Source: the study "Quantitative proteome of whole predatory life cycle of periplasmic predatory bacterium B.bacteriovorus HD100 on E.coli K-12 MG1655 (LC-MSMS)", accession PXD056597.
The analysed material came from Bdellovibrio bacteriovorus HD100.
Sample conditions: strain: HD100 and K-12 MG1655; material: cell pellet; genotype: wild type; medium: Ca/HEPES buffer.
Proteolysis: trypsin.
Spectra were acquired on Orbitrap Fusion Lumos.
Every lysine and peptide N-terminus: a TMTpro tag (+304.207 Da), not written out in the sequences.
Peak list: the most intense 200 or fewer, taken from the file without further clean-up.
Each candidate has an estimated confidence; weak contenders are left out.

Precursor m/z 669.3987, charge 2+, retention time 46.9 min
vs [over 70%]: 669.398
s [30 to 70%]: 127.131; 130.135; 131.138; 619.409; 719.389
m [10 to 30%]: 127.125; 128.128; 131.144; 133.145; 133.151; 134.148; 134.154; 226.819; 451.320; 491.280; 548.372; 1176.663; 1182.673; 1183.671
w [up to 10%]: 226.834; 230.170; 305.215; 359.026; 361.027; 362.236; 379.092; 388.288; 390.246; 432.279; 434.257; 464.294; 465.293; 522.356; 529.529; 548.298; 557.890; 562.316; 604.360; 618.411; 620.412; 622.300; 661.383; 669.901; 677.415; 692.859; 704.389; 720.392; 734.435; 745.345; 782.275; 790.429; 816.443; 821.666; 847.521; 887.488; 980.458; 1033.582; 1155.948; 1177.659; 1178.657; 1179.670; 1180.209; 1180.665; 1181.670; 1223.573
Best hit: GEIDPAK (very high, 99%)
Error: -1.4 ppm; Explained intensity: 72%; Bonds covered: 6 of 6; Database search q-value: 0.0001; Precursor neutral mass: 1336.783 Da
Labelled peaks: 669.398 precursor^2, 719.389 b4, 619.409 y3, 131.138 tag reporter, 127.131 tag reporter, 130.135 tag reporter, 128.128 tag reporter, 127.125 tag reporter, 131.144 tag reporter, 133.145 tag reporter, 451.320 y1, 133.151 tag reporter, 134.148 tag reporter, 134.154 tag reporter, 491.280 b2, 734.435 y4, 604.360 b3, 305.215 tag ion, 720.392 b4 iso1, 522.356 y2, 362.236 b1, 620.412 y3 iso1, 669.901 precursor^2 iso1, 847.521 y5, 887.488 b6, 816.443 b5